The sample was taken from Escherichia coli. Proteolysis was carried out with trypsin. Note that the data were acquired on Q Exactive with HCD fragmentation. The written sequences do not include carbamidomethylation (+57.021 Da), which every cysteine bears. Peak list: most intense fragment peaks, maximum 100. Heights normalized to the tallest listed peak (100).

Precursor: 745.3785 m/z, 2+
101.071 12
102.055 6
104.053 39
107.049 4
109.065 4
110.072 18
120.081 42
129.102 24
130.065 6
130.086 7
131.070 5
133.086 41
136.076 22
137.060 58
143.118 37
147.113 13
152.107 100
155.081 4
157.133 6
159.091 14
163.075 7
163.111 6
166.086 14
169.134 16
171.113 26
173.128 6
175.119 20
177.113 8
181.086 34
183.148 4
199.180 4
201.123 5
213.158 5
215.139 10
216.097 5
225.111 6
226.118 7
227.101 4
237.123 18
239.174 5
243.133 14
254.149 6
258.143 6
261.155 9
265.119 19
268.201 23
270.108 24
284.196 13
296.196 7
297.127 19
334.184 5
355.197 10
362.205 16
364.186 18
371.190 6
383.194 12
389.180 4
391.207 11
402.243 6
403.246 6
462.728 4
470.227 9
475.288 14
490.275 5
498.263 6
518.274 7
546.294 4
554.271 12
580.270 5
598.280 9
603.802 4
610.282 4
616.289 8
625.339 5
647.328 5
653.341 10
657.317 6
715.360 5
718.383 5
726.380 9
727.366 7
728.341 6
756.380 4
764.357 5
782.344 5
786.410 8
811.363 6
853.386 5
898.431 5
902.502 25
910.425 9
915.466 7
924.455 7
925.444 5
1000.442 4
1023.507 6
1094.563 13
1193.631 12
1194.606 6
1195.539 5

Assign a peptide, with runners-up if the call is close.
GILEQYGHK[+68.0262]VMF
Posterior probability: 99%

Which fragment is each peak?
120.081 -> F immonium; 104.053 -> M immonium; 143.118 -> a2; 171.113 -> b2; 136.076 -> Y immonium; 297.127 -> y2; 110.072 -> H immonium; 166.086 -> y1; 1094.563 -> b9; 284.196 -> b3; 554.271 -> int YGHK[+68.0262]; 101.071 -> Q immonium; 1193.631 -> b10; 391.207 -> int GHK[+68.0262]; 102.055 -> E immonium; 371.190 -> int LEQ; 490.275 -> int GHK[+68.0262]V

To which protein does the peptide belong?
Pyruvate formate-lyase 1-activating enzyme (pflA, P0A9N6), residues 235 to 246.